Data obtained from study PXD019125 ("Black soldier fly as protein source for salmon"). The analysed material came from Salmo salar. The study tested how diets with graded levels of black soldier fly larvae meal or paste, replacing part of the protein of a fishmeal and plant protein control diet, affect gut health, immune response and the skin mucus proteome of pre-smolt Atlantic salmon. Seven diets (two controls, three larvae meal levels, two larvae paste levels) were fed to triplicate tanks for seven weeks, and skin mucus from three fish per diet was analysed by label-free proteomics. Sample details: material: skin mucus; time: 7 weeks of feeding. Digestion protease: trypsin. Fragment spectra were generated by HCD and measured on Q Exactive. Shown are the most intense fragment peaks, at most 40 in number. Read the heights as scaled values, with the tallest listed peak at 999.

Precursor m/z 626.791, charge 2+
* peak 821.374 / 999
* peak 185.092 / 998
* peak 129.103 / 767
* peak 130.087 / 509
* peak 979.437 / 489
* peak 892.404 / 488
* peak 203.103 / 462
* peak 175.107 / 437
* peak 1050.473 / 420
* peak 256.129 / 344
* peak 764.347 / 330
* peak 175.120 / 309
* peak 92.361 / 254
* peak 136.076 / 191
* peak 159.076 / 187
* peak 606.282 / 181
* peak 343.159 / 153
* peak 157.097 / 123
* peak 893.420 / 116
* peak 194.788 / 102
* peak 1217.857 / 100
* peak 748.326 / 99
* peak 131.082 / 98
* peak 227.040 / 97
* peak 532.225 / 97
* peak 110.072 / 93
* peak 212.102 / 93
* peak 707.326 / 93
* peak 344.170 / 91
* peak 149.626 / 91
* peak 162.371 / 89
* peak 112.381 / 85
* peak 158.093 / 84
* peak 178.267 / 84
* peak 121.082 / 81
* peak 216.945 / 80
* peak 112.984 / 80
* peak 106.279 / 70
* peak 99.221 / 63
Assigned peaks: [(131.082, "internal AS-CO"), (158.093, "y1-NH3"), (159.076, "internal AS"), (175.107, "a2"), (175.120, "y1"), (185.092, "b2-H2O"), (203.103, "b2"), (256.129, "b3-H2O"), (343.159, "b4-H2O"), (344.170, "y2-NH3"), (606.282, "y5"), (707.326, "y6"), (764.347, "y7"), (821.374, "y8"), (892.404, "y9"), (979.437, "y10"), (1050.473, "y11")]
Proposed sequence: TTASAGGTGGMWR - 0.99
Calculated mass: 1251.5666 Da
Intensity explained: 65%
From protein: Protein transport protein Sec61 subunit beta (SC61B, B5XE87)
Protein positions: 47-59
Precursor neutral mass: 1251.567 Da